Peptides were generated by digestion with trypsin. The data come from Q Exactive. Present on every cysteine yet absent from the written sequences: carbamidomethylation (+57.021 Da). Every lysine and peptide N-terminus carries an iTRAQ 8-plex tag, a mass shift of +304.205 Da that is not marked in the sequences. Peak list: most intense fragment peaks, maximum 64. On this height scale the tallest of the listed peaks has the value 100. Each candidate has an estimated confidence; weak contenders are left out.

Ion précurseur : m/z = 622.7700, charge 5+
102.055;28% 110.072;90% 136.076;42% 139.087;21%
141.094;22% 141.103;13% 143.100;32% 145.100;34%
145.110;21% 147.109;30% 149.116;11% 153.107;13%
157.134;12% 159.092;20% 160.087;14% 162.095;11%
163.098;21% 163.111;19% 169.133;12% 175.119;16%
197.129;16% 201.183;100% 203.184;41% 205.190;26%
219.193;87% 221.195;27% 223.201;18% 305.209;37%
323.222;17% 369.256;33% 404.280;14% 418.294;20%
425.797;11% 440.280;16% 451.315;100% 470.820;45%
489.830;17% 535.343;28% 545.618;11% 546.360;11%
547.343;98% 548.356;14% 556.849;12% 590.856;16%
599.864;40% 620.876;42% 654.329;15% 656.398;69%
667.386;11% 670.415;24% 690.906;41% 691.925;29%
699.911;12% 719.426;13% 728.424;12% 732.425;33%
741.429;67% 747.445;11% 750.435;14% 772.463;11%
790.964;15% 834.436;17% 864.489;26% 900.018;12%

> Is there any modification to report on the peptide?
No.

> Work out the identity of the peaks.
451.315 y1, 470.820 y3(2+), 535.343 y4(2+), 599.864 y5(2+), 691.925 y7(2+), 369.256 b1(2+), 425.797 b2(2+), 489.830 b3(2+), 547.343 b4(2+), 620.876 b5(2+), 656.398 b6(2+), 699.911 b7(2+), 750.435 b8(2+), 864.489 b10(2+), 590.856 y5-18(2+), 747.445 y8-18(2+), 690.906 b7-18(2+), 741.429 b8-18(2+), 790.964 b9-18(2+), 102.055 Imm-E, 305.209 tag ion

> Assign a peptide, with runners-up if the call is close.
* KLQDFASTVEALEEGKK: 99%